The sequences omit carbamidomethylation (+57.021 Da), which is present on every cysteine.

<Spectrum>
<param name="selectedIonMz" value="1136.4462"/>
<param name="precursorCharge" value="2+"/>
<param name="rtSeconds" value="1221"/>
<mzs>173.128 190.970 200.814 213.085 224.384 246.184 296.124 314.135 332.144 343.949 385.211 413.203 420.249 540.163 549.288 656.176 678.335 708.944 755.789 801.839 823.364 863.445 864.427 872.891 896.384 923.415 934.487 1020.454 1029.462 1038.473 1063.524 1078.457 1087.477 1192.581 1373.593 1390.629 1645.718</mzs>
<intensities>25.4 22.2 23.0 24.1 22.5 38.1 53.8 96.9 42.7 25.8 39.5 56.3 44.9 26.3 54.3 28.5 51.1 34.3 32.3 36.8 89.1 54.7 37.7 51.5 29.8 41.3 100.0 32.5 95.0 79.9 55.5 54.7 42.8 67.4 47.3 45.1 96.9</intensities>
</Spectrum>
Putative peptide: ETTVAS(+79.97)DS(+79.97)EEEAGKEESSVK (confidence 0.65) or ETT(+79.97)VASDS(+79.97)EEEAGKEESSVK (confidence 0.15) or ETT(+79.97)VAS(+79.97)DSEEEAGKEESSVK (confidence 0.10)
Protein match: Protein IWS1 homolog (Iws1, Q8C1D8)
Location: 379-398
Protein's organism: Mus musculus
Matched peaks (top candidate): b2-H2O 213.085 | y2 246.184 | b3-H2O 314.135 | b3 332.144 | b4-H2O 413.203 | y4 420.249 | y5 549.288 | y6 678.335 | y8 863.445 | y9 934.487 | y10 1063.524 | y11 1192.581 | y13-H3PO4 1390.629

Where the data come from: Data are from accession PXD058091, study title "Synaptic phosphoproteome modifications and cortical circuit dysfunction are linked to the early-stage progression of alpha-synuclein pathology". Taxonomy: Mus musculus. Conditions of this sample: strain: C57; material: sensorimotor cortex homogenate; treatment: monomeric alpha-synuclein (control); time: 3 months post-injection; extract: phosphopeptide enrichment (PolyMAC). Digestion: trypsin. Spectra were recorded on Orbitrap Fusion Lumos using HCD fragmentation.